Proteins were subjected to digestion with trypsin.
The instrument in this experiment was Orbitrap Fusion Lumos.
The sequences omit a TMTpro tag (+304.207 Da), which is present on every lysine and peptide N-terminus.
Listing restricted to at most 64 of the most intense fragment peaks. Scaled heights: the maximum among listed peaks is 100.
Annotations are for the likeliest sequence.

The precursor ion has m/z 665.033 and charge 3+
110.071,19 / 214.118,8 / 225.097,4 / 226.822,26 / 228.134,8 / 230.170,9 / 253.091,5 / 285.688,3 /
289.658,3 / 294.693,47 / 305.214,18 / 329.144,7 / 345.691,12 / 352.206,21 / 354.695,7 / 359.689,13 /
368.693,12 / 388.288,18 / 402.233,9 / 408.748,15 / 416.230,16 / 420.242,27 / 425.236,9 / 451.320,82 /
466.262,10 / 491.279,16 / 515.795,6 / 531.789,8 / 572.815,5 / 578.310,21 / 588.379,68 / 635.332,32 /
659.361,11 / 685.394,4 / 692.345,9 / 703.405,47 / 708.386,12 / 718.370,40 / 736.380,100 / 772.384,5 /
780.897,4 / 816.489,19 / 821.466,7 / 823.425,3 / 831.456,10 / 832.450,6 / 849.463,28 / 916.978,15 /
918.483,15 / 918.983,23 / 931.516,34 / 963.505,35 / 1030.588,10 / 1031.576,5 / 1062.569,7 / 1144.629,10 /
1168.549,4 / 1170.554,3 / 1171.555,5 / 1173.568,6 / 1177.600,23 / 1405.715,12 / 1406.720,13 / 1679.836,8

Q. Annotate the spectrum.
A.
immonium H: 110.071
internal NV: 214.118
internal DH-CO: 225.097
internal IN: 228.134
internal DH: 253.091
y2++: 294.693
whole tag: 305.214
internal NVD: 329.144
y3++: 352.206
y4++: 408.748
b1: 420.242
y1: 451.320
y5++: 466.262
b2: 491.279
y6++: 515.795
y7++: 572.815
b3: 578.310
y2: 588.379
b4: 635.332
parent-NH3+++: 659.361
y3-H2O: 685.394
y3: 703.405
a5: 708.386
b5-H2O: 718.370
b5: 736.380
y4: 816.489
a6: 821.466
b6-H2O: 831.456
b6: 849.463
y5: 931.516
b7: 963.505
y6: 1030.588
b8: 1062.569
y7: 1144.629
b9: 1177.600
b11: 1405.715
b11 13C: 1406.720

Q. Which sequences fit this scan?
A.
  DASGTINVDIDHK (confidence 0.99)

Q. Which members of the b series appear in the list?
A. b1, b2, b3, b4, b5, b6, b7, b8, b9 and b11.